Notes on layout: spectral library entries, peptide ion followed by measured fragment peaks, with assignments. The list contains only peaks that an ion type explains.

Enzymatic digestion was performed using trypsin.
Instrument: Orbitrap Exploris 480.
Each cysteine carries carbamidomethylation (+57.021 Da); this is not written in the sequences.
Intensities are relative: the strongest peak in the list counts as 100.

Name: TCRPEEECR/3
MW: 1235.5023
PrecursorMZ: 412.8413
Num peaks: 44
102.055 13 imm E
112.087 7 imm R-NH3
133.043 6 imm C(cam)
157.109 2 y1-H2O
158.093 4 y1-NH3
175.120 11 y1
199.108 2 int(PE-CO)
200.592 1 b3-H2O 2+
209.597 3 b3 2+
223.595 1 y3-H2O 2+
227.104 3 int(PE)
234.092 2 a2
244.076 1 b2-H2O
254.163 3 int(RP)
262.087 3 b2
317.141 9 y2-H2O
318.120 4 y2-NH3
322.645 1 b5 2+
335.150 26 y2
356.147 2 int(PEE)
400.177 2 b3-H2O
401.166 4 b3-NH3
410.169 4 y6 2+
418.189 4 b3
446.184 4 y3-H2O
464.193 13 y3
479.215 4 y7-H2O 2+
479.710 5 y7-NH3 2+
488.221 29 y7 2+
515.238 3 b4
543.234 5 int(CRPE)
559.229 14 y8-H2O 2+
559.728 15 y8-NH3 2+
568.236 100 y8 2+
575.226 4 y4-H2O
593.236 11 y4
616.293 1 a5
626.269 1 b5-H2O
644.284 5 b5
704.265 4 y5-H2O
722.282 4 y5
773.327 5 b6
801.322 11 y6-H2O
819.333 22 y6
Confidence in the match: 99%

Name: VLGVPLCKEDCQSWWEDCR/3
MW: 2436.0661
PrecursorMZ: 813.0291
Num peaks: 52
101.071 2 imm Q
102.055 2 imm E
129.102 30 int(GV-CO)
133.043 7 imm C(cam)
157.097 2 int(GV)
159.091 10 imm W
171.113 2 int(LG)
175.119 7 y1
183.149 12 int(PL-CO)
185.165 65 a2
211.144 11 int(PL)
213.159 60 b2
242.186 3 a3
270.181 100 b3
274.121 3 int(LC)
276.065 2 int(DC)
289.133 11 int(CK)
318.124 2 y2-NH3
335.149 55 y2
341.254 36 a4
367.235 1 int(LGVP)
369.250 10 b4
371.174 15 int(PLC)
373.169 2 int(KED)
418.174 2 int(CKE)
433.149 2 y3-NH3
450.176 11 y3
499.269 7 int(PLCK)
533.200 3 int(CKED)
579.219 20 y4
628.312 6 int(PLCKE)
743.336 10 int(PLCKED)
765.297 36 y5
849.835 5 y12 2+
920.846 3 y13-H2O 2+
921.347 4 y13-H2O 2+ M+1
929.850 20 y13 2+
951.373 18 y6
986.389 6 y14 2+
1025.920 6 y15-H2O 2+
1026.411 13 y15-NH3 2+
1034.922 74 y15 2+
1038.409 20 y7
1112.970 7 y17 2+
1149.439 2 y8-NH3
1166.463 6 y8
1169.499 2 y18 2+
1326.495 14 y9
1441.524 13 y10
1552.560 2 y11-H2O
1570.565 14 y11
1858.699 2 y13
Confidence in the match: 99%

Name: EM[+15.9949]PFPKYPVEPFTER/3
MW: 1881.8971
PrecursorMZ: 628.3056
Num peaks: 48
102.055 23 a1
120.081 12 imm F
129.114 2 imm R
136.076 17 imm Y
158.092 2 y1-NH3
169.133 13 int(PV-CO)
175.119 21 y1
197.129 8 int(PV)
213.087 25 b2-CH4SO
217.133 47 int(PF-CO)
226.155 60 int(PK)
245.128 19 int(PF)
259.074 35 b2-H2O
261.124 3 int(YP)
277.085 32 b2
304.162 4 y2
325.169 17 y5 2+
389.218 34 int(PKY)
405.210 15 y3
457.207 2 b4-CH4SO
470.277 3 int(PFPK)
486.271 3 int(PKYP)
487.751 7 y8 2+
489.231 2 int(YPVE)
503.195 4 b4-H2O
536.288 3 int(FPKY)
552.276 18 y4
569.281 9 y9 2+
632.303 6 y5-NH3
633.333 15 y10 2+
649.329 100 y5
681.854 16 y11 2+
714.380 11 int(PKYPVE)
728.343 4 b6-H2O
730.396 3 int(PFPKYP)
755.396 4 y12 2+
760.366 9 y6-H2O
778.371 32 y6
803.918 5 y13 2+
877.438 12 y7
891.408 14 b7-H2O
909.414 2 b7
956.483 3 y8-H2O
957.474 3 y8-NH3
974.493 95 y8
1137.556 34 y9
1265.651 4 y10
1362.710 11 y11
Confidence in the match: 99%

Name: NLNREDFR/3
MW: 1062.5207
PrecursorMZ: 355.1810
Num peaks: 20
102.055 6 imm E
112.087 7 imm R-NH3
120.081 17 imm F
158.092 7 y1-NH3
175.119 25 y1
200.139 20 a2
211.107 15 b2-NH3
305.161 5 y2-NH3
322.187 100 y2
352.677 3 y5-H2O 2+
361.683 11 y5 2+
409.695 7 y6-H2O 2+
410.191 20 y6-NH3 2+
418.704 39 y6 2+
437.214 11 y3
475.246 12 y7 2+
515.220 22 int(NRED)
548.251 3 y4-H2O
566.259 5 y4
705.330 2 y5-NH3
Confidence in the match: 99%

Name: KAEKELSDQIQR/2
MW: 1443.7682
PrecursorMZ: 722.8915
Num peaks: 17
112.087 21 imm R-NH3
175.119 37 y1
311.171 25 b3-H2O
329.187 28 b3
370.205 15 int(QIQ)
544.318 55 y4
568.308 28 b5-H2O
623.327 20 y10 2+
658.850 24 y11 2+
659.346 27 y5
714.369 36 prec-NH3 2+
746.378 53 y6
859.463 59 y7
988.502 100 y8
1116.591 46 y9
1245.638 18 y10
1316.670 30 y11
Confidence in the match: 99%

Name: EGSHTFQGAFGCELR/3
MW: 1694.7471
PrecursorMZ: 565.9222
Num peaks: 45
101.071 12 imm Q
102.055 7 a1
110.071 8 imm H
120.081 100 imm F
129.065 5 int(GA)
133.043 3 imm C(cam)
158.093 4 y1-NH3
159.077 1 a2
169.061 2 b2-H2O
175.119 12 y1
177.103 3 int(FG-CO)
186.087 3 int(QG)
187.072 3 b2
205.096 2 int(FG)
218.060 3 int(GC)
256.091 2 b3-H2O
271.177 2 y2-NH3
288.202 15 y2
289.142 3 y4 2+
347.104 3 int(GCE)
383.166 2 a4
385.167 3 b7-H2O 2+
391.185 6 y6 2+
411.163 2 b4
413.677 6 b8-H2O 2+
417.245 8 y3
422.682 2 b8 2+
494.200 14 b5-H2O
512.210 4 b5
560.251 2 b11 2+
577.274 20 y4
617.274 3 y5-NH3
634.296 72 y5
641.266 11 b6-H2O
764.340 2 y6-NH3
769.321 5 b7-H2O
781.364 55 y6
787.340 3 b7
826.350 16 b8-H2O
844.358 12 b8
852.399 7 y7
897.387 7 b9-H2O
898.375 6 b9-NH3
909.423 18 y8
915.395 13 b9
Confidence in the match: 99%